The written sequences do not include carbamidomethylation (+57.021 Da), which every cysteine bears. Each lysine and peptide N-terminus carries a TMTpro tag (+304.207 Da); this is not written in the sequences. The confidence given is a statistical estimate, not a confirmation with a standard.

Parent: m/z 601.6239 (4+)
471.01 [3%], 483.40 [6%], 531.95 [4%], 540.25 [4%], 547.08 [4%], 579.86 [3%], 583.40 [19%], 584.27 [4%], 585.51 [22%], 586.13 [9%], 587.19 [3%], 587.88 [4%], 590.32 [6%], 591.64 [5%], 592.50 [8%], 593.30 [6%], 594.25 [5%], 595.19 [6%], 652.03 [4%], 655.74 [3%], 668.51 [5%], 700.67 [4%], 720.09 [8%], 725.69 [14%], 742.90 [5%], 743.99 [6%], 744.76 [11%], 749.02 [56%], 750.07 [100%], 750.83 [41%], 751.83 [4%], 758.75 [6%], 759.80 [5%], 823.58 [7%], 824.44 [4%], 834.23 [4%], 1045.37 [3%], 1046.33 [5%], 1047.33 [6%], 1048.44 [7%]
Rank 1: KVEGAQNQGKK (highly likely, 90%)
Modified residues: only the fixed ones; Chemical formula: C81[13C]28H187N21[15N]8O29; Error: -3.6 ppm; Explained intensity: 4%; Bonds covered: 3 of 10; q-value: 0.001; Organism: Homo sapiens; Precursor neutral mass: 2402.466 Da
Fragment annotation:
* 720.09 = y8++
* 834.23 = y10++
* 668.51 = b7++

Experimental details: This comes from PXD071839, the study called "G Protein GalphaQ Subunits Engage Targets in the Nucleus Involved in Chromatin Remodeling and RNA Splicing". This sample is of Homo sapiens origin. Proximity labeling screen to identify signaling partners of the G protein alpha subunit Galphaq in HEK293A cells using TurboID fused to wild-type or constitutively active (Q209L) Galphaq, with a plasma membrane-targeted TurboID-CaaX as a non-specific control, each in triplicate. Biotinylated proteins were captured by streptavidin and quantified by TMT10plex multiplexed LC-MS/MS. The sample: strain: HEK293A; material: cells; extract: streptavidin pulldown of biotinylated proteins; multiplexed conditions: Galphaq(Q209L)-TurboID, Galphaq(wild type)-TurboID, TurboID-CaaX control. Protease used: trypsin. Instrument = Orbitrap Fusion; fragmentation = CID. The fragment scans are low resolution (about ±0.5 m/z).